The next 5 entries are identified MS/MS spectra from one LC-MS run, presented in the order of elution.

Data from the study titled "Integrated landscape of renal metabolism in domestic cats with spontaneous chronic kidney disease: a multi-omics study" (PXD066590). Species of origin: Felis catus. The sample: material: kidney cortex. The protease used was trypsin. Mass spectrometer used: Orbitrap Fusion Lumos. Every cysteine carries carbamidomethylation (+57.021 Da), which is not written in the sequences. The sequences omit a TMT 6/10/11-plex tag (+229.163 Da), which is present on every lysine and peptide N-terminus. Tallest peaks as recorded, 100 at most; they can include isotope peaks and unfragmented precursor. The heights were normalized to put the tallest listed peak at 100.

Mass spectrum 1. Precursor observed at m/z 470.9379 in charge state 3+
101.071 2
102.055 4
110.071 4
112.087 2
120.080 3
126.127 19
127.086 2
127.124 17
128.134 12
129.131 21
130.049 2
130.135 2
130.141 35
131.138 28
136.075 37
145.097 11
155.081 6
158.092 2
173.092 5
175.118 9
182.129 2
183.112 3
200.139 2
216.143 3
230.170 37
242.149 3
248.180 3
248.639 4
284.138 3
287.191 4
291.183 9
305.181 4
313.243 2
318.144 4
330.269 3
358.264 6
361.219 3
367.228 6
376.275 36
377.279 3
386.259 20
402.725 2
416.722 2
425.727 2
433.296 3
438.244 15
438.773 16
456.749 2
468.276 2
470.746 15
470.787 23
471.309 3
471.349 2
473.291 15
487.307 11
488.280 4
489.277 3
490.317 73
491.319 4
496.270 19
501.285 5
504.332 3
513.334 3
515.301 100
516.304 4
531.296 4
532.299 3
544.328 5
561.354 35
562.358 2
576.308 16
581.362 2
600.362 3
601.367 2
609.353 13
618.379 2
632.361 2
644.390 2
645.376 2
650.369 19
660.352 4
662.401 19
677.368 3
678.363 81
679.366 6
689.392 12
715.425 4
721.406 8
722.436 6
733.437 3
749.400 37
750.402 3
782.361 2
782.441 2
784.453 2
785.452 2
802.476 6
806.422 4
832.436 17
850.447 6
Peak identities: 376.275 is y1; 490.317 is y2; 561.354 is y3; 662.401 is y4; 733.437 is y5; 287.191 is b1; 386.259 is b2; 515.301 is b3; 678.363 is b4; 749.400 is b5; 850.447 is b6; 473.291 is y2-NH3; 544.328 is y3-NH3; 644.390 is y4-H2O; 645.376 is y4-NH3; 715.425 is y5-H2O; 660.352 is b4-H2O; 832.436 is b6-H2O; 358.264 is a2; 487.307 is a3; 650.369 is a4; 721.406 is a5; 145.097 is int AT-CO; 155.081 is int AT-H2O; 173.092 is int AT; 102.055 is E immonium; 136.075 is Y immonium; 230.170 is cleaved tag; 126.127 is tag reporter; 127.124 is tag reporter; 128.134 is tag reporter; 129.131 is tag reporter; 130.135 is tag reporter; 130.141 is tag reporter; 131.138 is tag reporter; 377.279 is y1+i; 491.319 is y2+i; 516.304 is b3+i; 562.358 is y3+i; 679.366 is b4+i; 750.402 is b5+i
Proposed peptide: GVEYATANK (99%)

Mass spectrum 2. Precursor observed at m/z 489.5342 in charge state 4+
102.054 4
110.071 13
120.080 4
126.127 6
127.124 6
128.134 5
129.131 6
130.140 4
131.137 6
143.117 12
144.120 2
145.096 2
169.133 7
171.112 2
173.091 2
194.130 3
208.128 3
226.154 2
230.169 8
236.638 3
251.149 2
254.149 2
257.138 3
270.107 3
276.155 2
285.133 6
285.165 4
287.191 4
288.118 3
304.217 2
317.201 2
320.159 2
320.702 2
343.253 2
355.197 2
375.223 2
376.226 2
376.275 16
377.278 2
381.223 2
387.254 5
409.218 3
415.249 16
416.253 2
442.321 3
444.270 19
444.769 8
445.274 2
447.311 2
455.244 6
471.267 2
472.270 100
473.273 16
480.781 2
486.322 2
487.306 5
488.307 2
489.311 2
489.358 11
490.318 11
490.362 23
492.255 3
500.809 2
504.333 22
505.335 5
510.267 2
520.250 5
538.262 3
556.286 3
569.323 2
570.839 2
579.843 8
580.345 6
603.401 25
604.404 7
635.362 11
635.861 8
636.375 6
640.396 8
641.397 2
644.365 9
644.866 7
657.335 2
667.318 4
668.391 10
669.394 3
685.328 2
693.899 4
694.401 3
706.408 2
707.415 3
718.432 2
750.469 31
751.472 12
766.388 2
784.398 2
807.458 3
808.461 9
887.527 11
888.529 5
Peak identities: 376.275 is y1; 504.333 is y2; 603.401 is y3; 750.469 is y4; 887.527 is y5; 444.270 is y5^2; 500.809 is y6^2; 579.843 is y8^2; 644.365 is y9^2; 693.899 is y10^2; 287.191 is b1; 415.249 is b2; 472.270 is b3; 569.323 is b4; 668.391 is b5; 486.322 is y2-H2O; 487.306 is y2-NH3; 570.839 is y8-H2O^2; 635.362 is y9-H2O^2; 455.244 is b3-NH3; 387.254 is a2; 640.396 is a5; 251.149 is int IH; 254.149 is int GPV; 257.138 is int HF-CO; 270.107 is int EGT-H2O; 285.133 is int HF; 288.118 is int EGT; 409.218 is int GTIH; 102.054 is E immonium; 110.071 is H immonium; 120.080 is F immonium; 230.169 is cleaved tag; 126.127 is tag reporter; 127.124 is tag reporter; 128.134 is tag reporter; 129.131 is tag reporter; 130.140 is tag reporter; 131.137 is tag reporter; 377.278 is y1+i; 416.253 is b2+i; 444.769 is y5^2+i; 445.274 is y5^2+2i; 473.273 is b3+i; 488.307 is y2-NH3+i; 505.335 is y2+i; 580.345 is y8^2+i; 604.404 is y3+i; 635.861 is y9-H2O^2+i; 641.397 is a5+i; 644.866 is y9^2+i; 669.394 is b5+i; 694.401 is y10^2+i; 751.472 is y4+i; 888.529 is y5+i
Proposed peptide: GQGPVEGTIHFVQK (99%)

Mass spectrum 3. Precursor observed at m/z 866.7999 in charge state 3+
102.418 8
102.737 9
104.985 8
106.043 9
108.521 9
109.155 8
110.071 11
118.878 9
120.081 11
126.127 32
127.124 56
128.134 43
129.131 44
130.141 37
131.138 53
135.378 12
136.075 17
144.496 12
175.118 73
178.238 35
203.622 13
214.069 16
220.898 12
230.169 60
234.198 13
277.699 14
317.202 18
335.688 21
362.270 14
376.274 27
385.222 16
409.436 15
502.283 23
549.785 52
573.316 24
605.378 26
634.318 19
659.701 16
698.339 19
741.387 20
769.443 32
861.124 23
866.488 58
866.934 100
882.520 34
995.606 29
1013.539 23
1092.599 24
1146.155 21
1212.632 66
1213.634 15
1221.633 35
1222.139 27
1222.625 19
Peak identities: 175.118 is y1; 741.387 is y7; 549.785 is y10^2; 1013.539 is y18^2; 317.202 is b1; 502.283 is b3; 573.316 is b4; 769.443 is b6; 882.520 is b7; 995.606 is b8; 1212.632 is b21^2; 861.124 is parent-NH3^3; 136.075 is Y immonium; 230.169 is cleaved tag; 126.127 is tag reporter; 127.124 is tag reporter; 128.134 is tag reporter; 129.131 is tag reporter; 130.141 is tag reporter; 131.138 is tag reporter
Proposed peptide: SGQAPVLIIYNDSNRPSGIPDR (90%)

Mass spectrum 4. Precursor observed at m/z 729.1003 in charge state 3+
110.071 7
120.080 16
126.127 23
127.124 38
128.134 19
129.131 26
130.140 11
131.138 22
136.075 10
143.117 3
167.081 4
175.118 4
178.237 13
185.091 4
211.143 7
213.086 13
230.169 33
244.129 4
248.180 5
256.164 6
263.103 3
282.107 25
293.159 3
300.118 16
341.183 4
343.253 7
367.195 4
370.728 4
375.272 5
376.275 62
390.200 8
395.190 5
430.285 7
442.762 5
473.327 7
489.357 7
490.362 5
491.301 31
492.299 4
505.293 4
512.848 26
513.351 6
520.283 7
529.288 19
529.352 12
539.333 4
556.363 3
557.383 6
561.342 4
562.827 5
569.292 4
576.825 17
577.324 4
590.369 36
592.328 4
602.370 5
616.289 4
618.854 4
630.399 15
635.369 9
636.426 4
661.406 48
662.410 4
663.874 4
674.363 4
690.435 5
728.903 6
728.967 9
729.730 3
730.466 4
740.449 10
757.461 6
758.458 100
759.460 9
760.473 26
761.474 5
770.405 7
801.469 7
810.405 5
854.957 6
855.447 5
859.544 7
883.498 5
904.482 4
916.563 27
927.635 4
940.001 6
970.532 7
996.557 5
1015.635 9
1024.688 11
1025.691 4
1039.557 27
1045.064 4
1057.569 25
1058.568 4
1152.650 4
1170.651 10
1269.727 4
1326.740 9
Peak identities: 376.275 is y1; 491.301 is y2; 590.369 is y3; 661.406 is y4; 760.473 is y5; 859.544 is y6; 916.563 is y7; 1015.635 is y8; 343.253 is b1; 430.285 is b2; 529.352 is b3; 630.399 is b4; 758.458 is b5; 970.532 is b7; 1057.569 is b8; 1170.651 is b9; 1269.727 is b10; 1326.740 is b11; 740.449 is b5-H2O; 1039.557 is b8-H2O; 1152.650 is b9-H2O; 730.466 is a5; 185.091 is int PD-CO; 213.086 is int PD; 256.164 is int VGV; 282.107 is int PDS-H2O; 300.118 is int PDS; 569.292 is int PDSIVG; 230.169 is cleaved tag; 126.127 is tag reporter; 127.124 is tag reporter; 128.134 is tag reporter; 129.131 is tag reporter; 130.140 is tag reporter; 131.138 is tag reporter; 492.299 is y2+i; 662.410 is y4+i; 759.460 is b5+i; 761.474 is y5+i; 1058.568 is b8+i
Proposed peptide: ISVTQPDSIVGVVAVDK (99%)

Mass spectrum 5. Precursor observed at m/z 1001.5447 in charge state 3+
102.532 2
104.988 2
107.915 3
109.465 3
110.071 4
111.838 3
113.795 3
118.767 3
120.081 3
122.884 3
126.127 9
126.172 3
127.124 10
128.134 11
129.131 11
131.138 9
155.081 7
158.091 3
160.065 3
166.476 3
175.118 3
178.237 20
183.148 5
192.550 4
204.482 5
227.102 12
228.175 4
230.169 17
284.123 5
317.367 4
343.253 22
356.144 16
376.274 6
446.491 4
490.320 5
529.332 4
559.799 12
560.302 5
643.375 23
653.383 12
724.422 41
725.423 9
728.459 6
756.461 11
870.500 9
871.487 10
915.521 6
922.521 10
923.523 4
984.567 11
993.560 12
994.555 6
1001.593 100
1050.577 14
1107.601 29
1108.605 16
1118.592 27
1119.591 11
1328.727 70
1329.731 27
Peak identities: 175.118 is y1; 1118.592 is y10; 559.799 is y10^2; 1328.727 is y12; 343.253 is b1; 490.320 is b2; 653.383 is b3; 724.422 is b4; 922.521 is b6; 993.560 is b7; 1050.577 is b8; 1107.601 is b9; 158.091 is y1-NH3; 155.081 is int GP; 227.102 is int PE; 284.123 is int GPE; 356.144 is int PEE; 120.081 is F immonium; 230.169 is cleaved tag; 126.127 is tag reporter; 127.124 is tag reporter; 128.134 is tag reporter; 129.131 is tag reporter; 131.138 is tag reporter; 560.302 is y10^2+i; 725.423 is b4+i; 923.523 is b6+i; 994.555 is b7+i; 1108.605 is b9+i; 1119.591 is y10+i; 1329.731 is y12+i
Proposed peptide: LFYAPTAGGPEELVPIPGNTNYAILR (90%)